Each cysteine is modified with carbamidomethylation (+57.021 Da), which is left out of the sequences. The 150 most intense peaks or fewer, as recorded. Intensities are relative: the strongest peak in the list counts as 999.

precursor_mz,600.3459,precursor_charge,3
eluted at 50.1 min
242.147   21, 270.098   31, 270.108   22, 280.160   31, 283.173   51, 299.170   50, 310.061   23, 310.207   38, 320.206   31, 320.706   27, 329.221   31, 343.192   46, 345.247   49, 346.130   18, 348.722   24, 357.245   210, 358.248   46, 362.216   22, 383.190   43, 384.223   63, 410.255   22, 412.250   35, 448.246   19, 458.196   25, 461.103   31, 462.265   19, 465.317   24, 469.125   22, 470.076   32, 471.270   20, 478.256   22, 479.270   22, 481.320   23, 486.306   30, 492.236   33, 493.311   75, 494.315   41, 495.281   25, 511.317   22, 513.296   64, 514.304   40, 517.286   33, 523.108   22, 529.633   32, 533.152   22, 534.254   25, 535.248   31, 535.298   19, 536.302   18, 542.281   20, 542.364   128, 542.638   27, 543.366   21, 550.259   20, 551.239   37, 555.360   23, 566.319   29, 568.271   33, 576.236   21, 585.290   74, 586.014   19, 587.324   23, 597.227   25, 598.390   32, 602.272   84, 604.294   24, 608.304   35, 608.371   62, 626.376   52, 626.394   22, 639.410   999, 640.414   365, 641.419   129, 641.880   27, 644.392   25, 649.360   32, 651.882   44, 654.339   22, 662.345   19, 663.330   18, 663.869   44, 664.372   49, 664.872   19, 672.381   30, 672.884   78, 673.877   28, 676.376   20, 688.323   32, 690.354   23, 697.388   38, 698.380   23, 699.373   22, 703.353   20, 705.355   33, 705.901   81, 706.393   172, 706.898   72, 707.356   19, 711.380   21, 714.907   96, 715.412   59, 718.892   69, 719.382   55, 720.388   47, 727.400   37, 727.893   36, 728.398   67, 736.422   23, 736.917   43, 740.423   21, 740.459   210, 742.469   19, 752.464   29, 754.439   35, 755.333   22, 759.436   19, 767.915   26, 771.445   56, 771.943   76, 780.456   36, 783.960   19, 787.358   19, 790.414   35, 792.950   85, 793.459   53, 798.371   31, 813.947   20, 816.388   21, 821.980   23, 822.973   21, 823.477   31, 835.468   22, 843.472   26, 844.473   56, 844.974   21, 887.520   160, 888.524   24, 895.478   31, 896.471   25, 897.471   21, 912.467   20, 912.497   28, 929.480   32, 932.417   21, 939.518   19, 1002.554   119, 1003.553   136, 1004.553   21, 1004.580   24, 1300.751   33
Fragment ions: 242.147 (internal-IQ); 283.173 (internal-PGK); 299.170 (internal-IQG); 310.207 (b3-18); 320.206 (y6^2+); 343.192 (internal-TIQ); 357.245 (y3); 358.248 (y3 isotope); 362.216 (y7-17^2+); 412.250 (internal-IQGL); 448.246 (b8-17^2+); 493.311 (internal-PGKPL); 494.315 (internal-PGKPL isotope); 495.281 (b5-18); 513.296 (b5); 514.304 (b5 isotope); 535.248 (internal-K(carb)DFT); 542.364 (y5); 543.366 (y5 isotope); 587.324 (y10^2+); 598.390 (a6); 608.371 (b6-18); 626.394 (b6); 639.410 (y6); 640.414 (y6 isotope); 641.419 (y6 2nd isotope); 663.869 (y12-17^2+); 664.372 (y12-17^2+ isotope); 664.872 (y12-17^2+ 2nd isotope); 672.381 (y12^2+); 727.400 (y13-18^2+); 736.422 (y13^2+); 740.459 (y7); 780.456 (b7-17); 783.960 (y14-18^2+); 792.950 (y14^2+); 793.459 (y14^2+ isotope); 843.472 (y15^2+); 887.520 (y8); 888.524 (y8 isotope); 895.478 (b8-17); 912.497 (b8); 1002.554 (y9); 1003.553 (y9 isotope); 1004.553 (y9 2nd isotope)
Ranked matches:
#1 LTIQGLK(carb)DFTPGKPLK (very likely, 90%)
Modified residues: carbamylation on K7 | Error: -10.8 ppm | Intensity explained: 52% | Observed mass: 1798.016 Da

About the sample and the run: Sample conditions: organism: Macaca fascicularis; material: sperm. The digest was prepared with trypsin. Instrument: timsTOF Pro.